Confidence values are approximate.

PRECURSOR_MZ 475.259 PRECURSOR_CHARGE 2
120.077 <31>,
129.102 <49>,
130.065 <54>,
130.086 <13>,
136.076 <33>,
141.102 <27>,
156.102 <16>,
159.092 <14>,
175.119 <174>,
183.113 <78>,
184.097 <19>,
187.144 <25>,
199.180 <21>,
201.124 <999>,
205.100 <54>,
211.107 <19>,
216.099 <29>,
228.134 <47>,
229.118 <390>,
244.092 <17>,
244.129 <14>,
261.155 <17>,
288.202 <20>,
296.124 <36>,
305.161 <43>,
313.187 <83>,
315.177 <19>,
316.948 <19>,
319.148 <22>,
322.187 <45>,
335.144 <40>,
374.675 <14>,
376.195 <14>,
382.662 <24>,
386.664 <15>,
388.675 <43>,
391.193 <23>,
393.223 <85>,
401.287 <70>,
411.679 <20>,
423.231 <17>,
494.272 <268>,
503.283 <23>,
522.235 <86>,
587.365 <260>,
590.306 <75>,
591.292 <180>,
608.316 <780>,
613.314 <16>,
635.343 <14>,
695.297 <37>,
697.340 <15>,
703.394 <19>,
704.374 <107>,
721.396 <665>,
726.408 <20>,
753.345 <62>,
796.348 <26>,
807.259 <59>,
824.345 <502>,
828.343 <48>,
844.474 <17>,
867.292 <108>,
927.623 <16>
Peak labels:
mz,ion
175.119,y(1)
322.187,y(2)
393.223,y(3)
494.272,y(4)
608.316,y(5)
721.396,y(6)
229.118,b(2)
305.161,y(2)-NH3
376.195,y(3)-NH3
590.306,y(5)-H2O
591.292,y(5)-NH3
703.394,y(6)-H2O
704.374,y(6)-NH3
211.107,b(2)-H2O
201.124,a(2)
216.099,internal-NT
228.134,internal-LN
Sequences that fit:
* DLLNTAFR (99%)
Elemental formula: C42H68N12O13
Monoisotopic mass: 948.5029 Da
Matched intensity: 64%
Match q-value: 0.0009
From protein: EF-hand calcium-binding domain-containing protein, putative (PF3D7_1463900, Q8IKJ8)
Residues: 483-490
Precursor neutral mass: 948.503 Da
Residues whose order the peaks leave open: D1-L2

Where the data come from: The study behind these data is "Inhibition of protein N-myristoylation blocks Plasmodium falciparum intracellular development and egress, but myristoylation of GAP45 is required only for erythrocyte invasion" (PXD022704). Derived from Plasmodium falciparum 3D7. The study tests how inhibiting N-myristoyltransferase with IMP-1002 during schizogony affects protein myristoylation in synchronized blood-stage Plasmodium falciparum. Parasites were metabolically labelled with the myristic acid analogue YnMyr for 11 hours (34 to 45 hours post-invasion) in the presence of IMP-1002 or DMSO. Labelled proteins were click-tagged, enriched on neutravidin and quantified label-free, with 3 biological replicates each injected 3 times. Sample details: strain: 3D7; material: schizont-stage parasites (saponin-lysed infected erythrocytes); treatment: vehicle (DMSO); time: 11 hours labelling, 34 to 45 hours post-invasion; medium: RPMI 1640 with Albumax II; extract: YnMyr-labelled proteins, neutravidin enriched. Digestion was done with trypsin. Instrument: Q Exactive.